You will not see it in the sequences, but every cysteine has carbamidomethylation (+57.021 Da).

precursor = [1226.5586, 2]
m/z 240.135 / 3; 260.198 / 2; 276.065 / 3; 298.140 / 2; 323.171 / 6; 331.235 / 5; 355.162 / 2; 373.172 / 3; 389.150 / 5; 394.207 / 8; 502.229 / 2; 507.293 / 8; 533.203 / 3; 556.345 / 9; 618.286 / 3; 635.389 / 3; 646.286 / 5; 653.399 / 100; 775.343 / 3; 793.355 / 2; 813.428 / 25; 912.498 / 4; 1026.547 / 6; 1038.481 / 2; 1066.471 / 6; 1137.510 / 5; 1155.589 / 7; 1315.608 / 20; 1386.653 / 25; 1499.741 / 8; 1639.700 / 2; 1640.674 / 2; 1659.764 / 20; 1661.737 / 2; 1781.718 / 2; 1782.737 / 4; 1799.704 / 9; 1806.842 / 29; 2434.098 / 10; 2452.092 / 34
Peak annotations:
- 260.198: y2 +IK
- 331.235: y3 +A
- 556.345: y5 +PQ
- 653.399: y6 +P
- 813.428: y7 +C
- 912.498: y8 +V
- 1026.547: y9 +N
- 1155.589: y10 +E
- 1315.608: y11 +C
- 1386.653: y12 +A
- 1499.741: y13 +L
- 1659.764: y14 +C
- 1806.842: y15 +F
- 373.172: b3 +EKD
- 533.203: b4 +C
- 646.286: b5 +I
- 793.355: b6 +F
- 1066.471: b8 +CL
- 1137.510: b9 +A
- 1639.700: b13
- 1799.704: b14 +C
- 240.135: b2-H2O
- 355.162: b3-H2O
- 775.343: b6-H2O
- 1781.718: b14-H2O
- 1038.481: a8
- 276.065: int DC
- 323.171: int PPQ
- 389.150: int DCI
- 394.207: int PPQA
- 507.293: int PPQAI
Ranked matches:
1. EKDCIFCLACENVCPPQAIK | secure
Modified residues: only the fixed ones
Chemical formula: C103H166N28O33S4
Precursor mass error: -1.2 ppm
Bond coverage: 15 of 19
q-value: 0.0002
Measured neutral mass: 2451.103 Da

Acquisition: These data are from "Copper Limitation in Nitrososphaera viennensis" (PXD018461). The origin of the sample is Nitrososphaera viennensis EN76. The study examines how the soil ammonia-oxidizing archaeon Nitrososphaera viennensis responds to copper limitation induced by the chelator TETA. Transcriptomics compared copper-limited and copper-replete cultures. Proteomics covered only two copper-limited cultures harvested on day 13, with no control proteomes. Digestion of the proteins employed trypsin. Mass spectrometer used: Q Exactive Plus. Note that fragments of known charge are reported as if singly charged.